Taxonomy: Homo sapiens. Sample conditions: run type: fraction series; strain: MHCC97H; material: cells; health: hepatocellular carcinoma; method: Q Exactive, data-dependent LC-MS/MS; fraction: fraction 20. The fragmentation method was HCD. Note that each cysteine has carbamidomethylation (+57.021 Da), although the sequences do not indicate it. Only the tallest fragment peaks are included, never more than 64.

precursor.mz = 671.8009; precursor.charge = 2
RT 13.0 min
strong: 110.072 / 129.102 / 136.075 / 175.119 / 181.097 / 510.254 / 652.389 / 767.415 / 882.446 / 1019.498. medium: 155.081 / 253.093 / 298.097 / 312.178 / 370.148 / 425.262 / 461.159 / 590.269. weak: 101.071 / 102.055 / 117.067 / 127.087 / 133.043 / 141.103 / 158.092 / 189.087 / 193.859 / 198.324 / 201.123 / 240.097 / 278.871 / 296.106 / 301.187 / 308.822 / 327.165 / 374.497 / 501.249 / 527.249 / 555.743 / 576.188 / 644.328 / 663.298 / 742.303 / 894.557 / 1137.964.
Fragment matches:
ion	m/z
y1	175.119
y2	312.178
y3	425.262
y5	652.389
y6	767.415
y7	882.446
y8	1019.498
y8²⁺	510.254
y9²⁺	590.269
b3	461.159
b4	576.188
y1-NH3	158.092
y8-H2O²⁺	501.249
a2	296.106
HD internal	253.093
CH internal	298.097
imm. H	110.072
imm. C(cam)	133.043
imm. Y	136.075
Putative peptide: YCHDN(+0.98)NIIHR (0.98)
Elemental formula: C56H83N19O18S | Explained intensity: 72% | Cleavages seen: 8 of 9 | Source protein: Peripheral plasma membrane protein CASK (CASK, O14936) | Organism: Homo sapiens | Observed mass: 1341.587 Da